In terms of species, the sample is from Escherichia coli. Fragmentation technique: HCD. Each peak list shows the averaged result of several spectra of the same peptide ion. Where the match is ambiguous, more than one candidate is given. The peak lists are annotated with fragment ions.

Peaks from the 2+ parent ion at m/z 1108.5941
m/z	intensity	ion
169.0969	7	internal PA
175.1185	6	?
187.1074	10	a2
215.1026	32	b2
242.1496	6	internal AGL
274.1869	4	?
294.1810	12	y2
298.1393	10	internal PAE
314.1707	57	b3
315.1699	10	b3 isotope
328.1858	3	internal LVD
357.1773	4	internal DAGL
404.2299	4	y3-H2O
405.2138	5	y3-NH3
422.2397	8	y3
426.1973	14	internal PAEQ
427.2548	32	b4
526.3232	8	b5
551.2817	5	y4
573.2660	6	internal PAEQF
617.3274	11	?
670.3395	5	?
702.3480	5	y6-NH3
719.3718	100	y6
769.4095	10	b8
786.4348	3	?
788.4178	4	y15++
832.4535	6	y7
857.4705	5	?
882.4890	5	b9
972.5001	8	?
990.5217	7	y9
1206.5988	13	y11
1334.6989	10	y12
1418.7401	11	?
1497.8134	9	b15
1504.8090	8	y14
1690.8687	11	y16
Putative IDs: {"DVVLVDAGLKSESAIPAEQFK": "high"}
Modifications: none; Formula: C99H162N24O33; Calculated mass: 2215.1736 Da; Matched intensity: 89%; Backbone bonds with an ion: 15 of 20; Protein match: Small ribosomal subunit protein bS1 (rpsA, P0AG67); Taxon: Escherichia coli